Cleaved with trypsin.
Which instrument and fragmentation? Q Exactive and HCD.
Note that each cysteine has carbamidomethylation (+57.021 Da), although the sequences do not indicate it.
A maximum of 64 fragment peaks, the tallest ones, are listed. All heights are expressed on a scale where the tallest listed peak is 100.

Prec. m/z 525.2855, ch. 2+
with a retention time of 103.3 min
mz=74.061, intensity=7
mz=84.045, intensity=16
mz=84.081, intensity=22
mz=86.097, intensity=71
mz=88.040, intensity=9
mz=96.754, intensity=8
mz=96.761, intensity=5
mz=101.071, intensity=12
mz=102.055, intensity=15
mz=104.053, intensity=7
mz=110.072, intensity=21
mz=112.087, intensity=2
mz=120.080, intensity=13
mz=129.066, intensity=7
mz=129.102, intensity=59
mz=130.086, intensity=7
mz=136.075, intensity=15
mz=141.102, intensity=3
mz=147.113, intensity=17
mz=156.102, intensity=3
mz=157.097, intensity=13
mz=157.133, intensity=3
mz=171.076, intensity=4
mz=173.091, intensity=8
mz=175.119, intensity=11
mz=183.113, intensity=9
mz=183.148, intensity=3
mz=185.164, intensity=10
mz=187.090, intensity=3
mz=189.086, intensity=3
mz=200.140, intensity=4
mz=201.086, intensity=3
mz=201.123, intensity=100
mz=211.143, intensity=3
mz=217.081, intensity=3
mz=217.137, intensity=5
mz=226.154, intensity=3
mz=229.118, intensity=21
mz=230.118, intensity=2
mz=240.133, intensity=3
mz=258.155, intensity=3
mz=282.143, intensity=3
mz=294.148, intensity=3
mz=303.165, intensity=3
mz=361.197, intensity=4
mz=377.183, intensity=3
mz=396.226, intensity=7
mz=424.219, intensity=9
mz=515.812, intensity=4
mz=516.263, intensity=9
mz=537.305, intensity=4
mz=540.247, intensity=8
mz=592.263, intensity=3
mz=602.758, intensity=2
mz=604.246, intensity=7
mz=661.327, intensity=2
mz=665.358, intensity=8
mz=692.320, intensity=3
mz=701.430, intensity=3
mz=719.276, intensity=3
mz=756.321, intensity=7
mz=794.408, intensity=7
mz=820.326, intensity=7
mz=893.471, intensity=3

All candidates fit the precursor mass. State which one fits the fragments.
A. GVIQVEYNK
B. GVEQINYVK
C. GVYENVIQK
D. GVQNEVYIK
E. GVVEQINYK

Which one? E, GVVEQINYK. Totals of matched b and y ions: 4 for A, 3 for B, 3 for C, 3 for D and 7 for E.

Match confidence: near certain
Assigned peaks: 84.045 [imm. E-H2O], 84.081 [imm. K-NH3], 86.097 [imm. L/I], 101.071 [imm. Q], 102.055 [imm. E], 129.102 [a2], 130.086 [y1-NH3], 136.075 [imm. Y], 147.113 [y1], 157.097 [b2], 424.219 [y3], 537.305 [y4], 665.358 [y5], 794.408 [y6], 893.471 [y7]